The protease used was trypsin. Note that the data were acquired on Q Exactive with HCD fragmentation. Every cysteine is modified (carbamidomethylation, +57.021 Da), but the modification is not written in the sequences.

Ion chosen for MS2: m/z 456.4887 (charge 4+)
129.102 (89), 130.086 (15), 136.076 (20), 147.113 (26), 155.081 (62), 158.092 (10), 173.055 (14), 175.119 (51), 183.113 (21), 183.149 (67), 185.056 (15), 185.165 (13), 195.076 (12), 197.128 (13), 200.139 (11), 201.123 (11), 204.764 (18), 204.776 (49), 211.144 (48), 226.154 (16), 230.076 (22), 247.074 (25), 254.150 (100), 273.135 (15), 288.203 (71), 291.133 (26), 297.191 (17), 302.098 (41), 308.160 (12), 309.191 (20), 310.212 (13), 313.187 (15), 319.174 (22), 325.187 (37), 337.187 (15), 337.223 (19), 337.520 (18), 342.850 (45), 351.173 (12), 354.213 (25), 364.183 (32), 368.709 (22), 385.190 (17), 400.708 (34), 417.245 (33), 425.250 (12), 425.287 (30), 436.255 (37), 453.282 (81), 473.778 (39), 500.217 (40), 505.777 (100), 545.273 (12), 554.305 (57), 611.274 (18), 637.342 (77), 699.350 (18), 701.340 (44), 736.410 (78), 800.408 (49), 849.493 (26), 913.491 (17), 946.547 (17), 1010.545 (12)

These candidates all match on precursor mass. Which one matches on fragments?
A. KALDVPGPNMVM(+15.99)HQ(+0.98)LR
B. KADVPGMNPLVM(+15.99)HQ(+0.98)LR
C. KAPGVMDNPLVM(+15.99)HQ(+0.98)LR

KAPGVMDNPLVM(+15.99)HQ(+0.98)LR (C).

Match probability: 99%
Peak identities: 505.777 y8^2, 254.150 int. PGV, 453.282 b5, 736.410 y6-64, 637.342 y5-64, 288.203 y2, 554.305 y4, 175.119 y1, 800.408 y6, 701.340 y5, 500.217 int. PGVMD, 473.778 y8-64^2, 436.255 b5-17, 325.187 int. NPL, 400.708 y6^2, 417.245 y3, 425.287 a5, 849.493 y7-64, 354.213 b4, 319.174 y5-64^2, 368.709 y6-64^2, 183.113 b2-17, 699.350 b7, 337.520 y8^3, 913.491 y7, 297.191 b3, 946.547 y8-64, 385.190 int. PGVM, 337.187 b4-17, 310.212 int. PLV, 351.173 y5^2, 1010.545 y8, 200.139 b2, 158.092 y1-17